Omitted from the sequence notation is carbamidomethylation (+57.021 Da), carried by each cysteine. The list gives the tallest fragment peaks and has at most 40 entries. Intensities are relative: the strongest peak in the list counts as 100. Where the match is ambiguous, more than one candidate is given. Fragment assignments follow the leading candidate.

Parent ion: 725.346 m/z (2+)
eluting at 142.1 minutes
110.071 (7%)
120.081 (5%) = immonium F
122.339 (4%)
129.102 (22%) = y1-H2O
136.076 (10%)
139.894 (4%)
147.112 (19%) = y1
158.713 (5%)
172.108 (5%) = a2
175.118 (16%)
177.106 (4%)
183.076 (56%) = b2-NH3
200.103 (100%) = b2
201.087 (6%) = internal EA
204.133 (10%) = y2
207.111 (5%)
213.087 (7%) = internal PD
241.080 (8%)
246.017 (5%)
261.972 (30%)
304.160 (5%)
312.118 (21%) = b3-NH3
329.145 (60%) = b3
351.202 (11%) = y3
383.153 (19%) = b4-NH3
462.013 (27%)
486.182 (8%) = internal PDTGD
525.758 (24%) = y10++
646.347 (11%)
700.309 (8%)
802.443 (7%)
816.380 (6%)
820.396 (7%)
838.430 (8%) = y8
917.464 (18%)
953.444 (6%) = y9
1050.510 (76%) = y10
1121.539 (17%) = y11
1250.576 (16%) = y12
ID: AQEAPDTGDTIFGK
How sure: 99%
Competing matches: none
Molecular formula: C62H96N16O24
Matched intensity: 73%
Backbone bonds with an ion: 8 of 13
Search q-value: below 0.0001

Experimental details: Species: Trichoplax sp. H2. Sample conditions: material: whole animals. enzyme=trypsin. For these measurements the instrument was Q Exactive and fragmentation was done by HCD.